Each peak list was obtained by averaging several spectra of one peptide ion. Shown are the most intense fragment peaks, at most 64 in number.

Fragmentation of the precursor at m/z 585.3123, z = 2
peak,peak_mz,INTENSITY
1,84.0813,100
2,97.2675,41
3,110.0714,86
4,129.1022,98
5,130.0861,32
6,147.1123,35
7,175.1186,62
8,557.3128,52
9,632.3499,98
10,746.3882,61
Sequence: KGTHNPNFVR
P(correct): 0.90
Mods: none
Molecular formula: C51H80N18O14
Share of listed intensity explained: 61%
Cleavages seen: 3 of 9
Protein: N-acetylglucosamine-6-phosphate deacetylase (nagA, P0AF18)
Organism: Escherichia coli
Identified fragments: immonium K-NH3 = 84.0813, immonium H = 110.0714, y1 = 175.1186, y5 = 632.3499, y6 = 746.3882

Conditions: The sample under study is from Escherichia coli. The technique used to fragment the peptides was HCD.